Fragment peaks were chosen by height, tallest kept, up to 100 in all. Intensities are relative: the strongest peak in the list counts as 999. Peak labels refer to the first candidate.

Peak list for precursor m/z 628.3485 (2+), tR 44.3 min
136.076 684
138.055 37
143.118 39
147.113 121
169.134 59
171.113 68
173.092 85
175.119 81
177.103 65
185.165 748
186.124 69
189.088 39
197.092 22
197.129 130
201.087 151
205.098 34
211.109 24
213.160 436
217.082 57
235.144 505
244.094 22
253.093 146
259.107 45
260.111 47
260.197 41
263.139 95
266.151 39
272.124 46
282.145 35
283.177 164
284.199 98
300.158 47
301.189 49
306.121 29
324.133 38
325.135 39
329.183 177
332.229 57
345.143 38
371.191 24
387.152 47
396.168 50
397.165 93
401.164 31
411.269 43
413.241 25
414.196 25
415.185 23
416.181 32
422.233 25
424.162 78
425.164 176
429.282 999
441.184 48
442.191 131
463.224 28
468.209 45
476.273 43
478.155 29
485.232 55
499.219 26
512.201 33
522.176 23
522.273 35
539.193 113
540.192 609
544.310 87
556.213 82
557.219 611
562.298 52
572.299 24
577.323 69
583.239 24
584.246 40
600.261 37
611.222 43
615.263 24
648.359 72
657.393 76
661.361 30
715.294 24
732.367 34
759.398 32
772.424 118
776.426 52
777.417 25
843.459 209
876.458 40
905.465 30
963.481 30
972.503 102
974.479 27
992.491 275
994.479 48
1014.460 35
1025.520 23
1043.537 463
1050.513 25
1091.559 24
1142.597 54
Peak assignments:
147.113	y(1)
332.229	y(2)
429.282	y(3)
544.310	y(4)
657.393	y(5)
772.424	y(6)
843.459	y(7)
422.233	y(7)++
972.503	y(8)
1043.537	y(9)
522.273	y(9)++
1142.597	y(10)
213.160	b(2)
284.199	b(3)
413.241	b(4)
1025.520	y(9)-H2O
185.165	a(2)
272.124	internal AEA
282.145	internal VAE-H2O
300.158	internal VAE
371.191	internal VAEA
387.152	internal AEAD
415.185	internal ADID
Best match: IVAEADIDPK(+57.02)K - 90%
PTMs: carbamidomethylation on K10; Precursor error: +0.4 ppm; Matched intensity: 37%; Precursor neutral mass: 1254.682 Da; Order not shown by the fragments: none

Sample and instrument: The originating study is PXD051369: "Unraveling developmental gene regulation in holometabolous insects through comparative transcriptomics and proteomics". Sample: Bombyx mori. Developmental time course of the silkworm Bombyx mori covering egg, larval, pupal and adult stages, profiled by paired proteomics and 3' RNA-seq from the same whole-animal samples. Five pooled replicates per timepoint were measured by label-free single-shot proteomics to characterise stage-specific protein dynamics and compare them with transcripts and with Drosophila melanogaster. Conditions of this sample: material: whole animal; time: egg, freshly laid (white); stage: egg. Proteolysis was carried out with trypsin. The instrument in this experiment was Orbitrap Exploris 480; ions were fragmented by HCD.